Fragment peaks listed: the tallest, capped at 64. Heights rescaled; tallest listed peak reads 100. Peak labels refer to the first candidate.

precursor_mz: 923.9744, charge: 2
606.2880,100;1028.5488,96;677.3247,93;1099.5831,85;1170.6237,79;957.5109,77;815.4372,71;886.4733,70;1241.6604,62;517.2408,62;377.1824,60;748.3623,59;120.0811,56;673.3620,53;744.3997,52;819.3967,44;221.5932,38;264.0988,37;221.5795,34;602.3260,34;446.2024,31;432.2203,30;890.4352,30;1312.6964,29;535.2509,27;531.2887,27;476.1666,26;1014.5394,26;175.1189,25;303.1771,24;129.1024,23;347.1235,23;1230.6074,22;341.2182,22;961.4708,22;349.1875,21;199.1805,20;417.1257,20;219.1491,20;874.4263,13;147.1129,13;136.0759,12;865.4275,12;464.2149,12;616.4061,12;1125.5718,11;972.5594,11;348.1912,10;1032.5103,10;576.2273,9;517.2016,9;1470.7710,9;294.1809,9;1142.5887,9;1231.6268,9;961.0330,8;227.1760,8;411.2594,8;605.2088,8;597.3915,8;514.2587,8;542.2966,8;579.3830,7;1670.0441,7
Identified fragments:
175.1189  y1 +R
303.1771  y2 +Q
432.2203  y3 +E
531.2887  y4 +V
602.3260  y5 +A
673.3620  y6 +A
744.3997  y7 +A
815.4372  y8 +A
886.4733  y9 +A
957.5109  y10 +A
1028.5488  y11 +A
1099.5831  y12 +A
1170.6237  y13 +A
1241.6604  y14 +A
1312.6964  y15 +A
1470.7710  y17 +SA
264.0988  b2 +[Carbamyl]-YG
377.1824  b3 +L
464.2149  b4 +S
535.2509  b5 +A
606.2880  b6 +A
677.3247  b7 +A
748.3623  b8 +A
819.3967  b9 +A
890.4352  b10 +A
961.4708  b11 +A
1032.5103  b12 +A
514.2587  y4-NH3
446.2024  b4-H2O
517.2408  b5-H2O
349.1875  a3
136.0759  Imm-Y
First choice: [Carbamyl]-YGLSAAAAAAAAAAAAVEQR [99%]
Modifications: carbamylation on the N-terminus
Calculated monoisotopic mass: 1845.9333 Da
Bond coverage: 18 of 19
Measured neutral mass: 1845.934 Da
Residues whose order the peaks leave open: Y1-G2

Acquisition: Species of origin: Homo sapiens. Sample conditions: material: bladder tissue; method: LC-MS/MS, Q Exactive HF. The protein sample was treated with trypsin for digestion. For these spectra the fragmentation method was HCD.